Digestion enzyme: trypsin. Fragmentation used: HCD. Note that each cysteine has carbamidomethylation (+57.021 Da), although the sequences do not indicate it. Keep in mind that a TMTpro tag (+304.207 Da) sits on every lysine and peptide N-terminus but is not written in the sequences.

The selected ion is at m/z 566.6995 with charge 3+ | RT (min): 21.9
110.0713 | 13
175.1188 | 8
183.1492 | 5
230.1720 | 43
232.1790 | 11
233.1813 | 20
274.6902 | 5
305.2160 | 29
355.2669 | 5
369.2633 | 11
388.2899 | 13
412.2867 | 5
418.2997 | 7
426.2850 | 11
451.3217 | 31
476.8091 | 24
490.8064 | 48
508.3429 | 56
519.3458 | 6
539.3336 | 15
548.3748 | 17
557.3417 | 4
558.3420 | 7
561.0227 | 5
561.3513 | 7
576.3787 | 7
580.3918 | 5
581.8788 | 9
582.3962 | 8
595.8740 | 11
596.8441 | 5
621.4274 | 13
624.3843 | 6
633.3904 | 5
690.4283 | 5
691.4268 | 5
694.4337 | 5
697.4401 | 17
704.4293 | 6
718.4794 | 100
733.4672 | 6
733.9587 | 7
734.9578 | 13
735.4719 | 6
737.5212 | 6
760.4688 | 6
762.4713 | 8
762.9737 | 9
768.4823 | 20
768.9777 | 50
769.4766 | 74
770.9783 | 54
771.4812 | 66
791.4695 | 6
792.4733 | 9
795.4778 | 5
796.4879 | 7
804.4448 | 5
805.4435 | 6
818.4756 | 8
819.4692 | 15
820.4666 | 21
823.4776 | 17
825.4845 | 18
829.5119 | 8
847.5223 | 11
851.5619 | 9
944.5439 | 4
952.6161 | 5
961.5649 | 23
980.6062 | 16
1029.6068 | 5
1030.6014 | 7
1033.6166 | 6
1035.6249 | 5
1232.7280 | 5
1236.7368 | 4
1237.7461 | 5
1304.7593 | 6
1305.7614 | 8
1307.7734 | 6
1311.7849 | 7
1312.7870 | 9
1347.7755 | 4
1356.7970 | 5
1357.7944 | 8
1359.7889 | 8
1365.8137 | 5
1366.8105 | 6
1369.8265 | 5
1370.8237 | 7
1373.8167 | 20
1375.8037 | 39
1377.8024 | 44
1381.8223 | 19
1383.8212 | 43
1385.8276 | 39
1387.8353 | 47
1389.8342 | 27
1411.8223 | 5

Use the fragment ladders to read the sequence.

The precursor, m/z 566.6995 with charge state 3+, has neutral mass 1697.077 Da.

The y ions, taken from the C-terminus, build up from water plus a proton (19.018):
y1 451.3217: +432.3039 = K(+304.21)
y2 508.3429: +57.0212 = G
y3 621.4274: +113.0845 = L/I
y4 718.4794: +97.0520 = P
y5 847.5223: +129.0429 = E
y6 961.5649: +114.0426 = N
Gap from the last y ion to MH+: 736.52 = K(+304.21) with the terminal +304.21

From a start of one proton (1.007), the b ions read from the N-terminal end:
b1 737.5212: +736.5139 = K(+304.21) with the terminal +304.21
b2 851.5619: +114.0407 = N
b3 980.6062: +129.0443 = E

The matched peptide is KNEPLGK, calculated mass 1697.066 Da. The masses do not tell L from I, so that choice is not read from the ladders.

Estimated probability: 0.99
Fragment matches: y_1 (451.3217); y_2 (508.3429); y_3 (621.4274); y_4 (718.4794); y_5 (847.5223); y_6 (961.5649); b_1 (737.5212); b_1 2+ (369.2633); b_2 (851.5619); b_2 2+ (426.2850); b_3 (980.6062); b_3 2+ (490.8064); b_4 2+ (539.3336); b_5 2+ (595.8740); b_6 2+ (624.3843); y_5-H2O (829.5119); y_6-NH3 (944.5439); a_3 (952.6161); precursor-NH3 3+ (561.0227); cleaved tag (305.2160)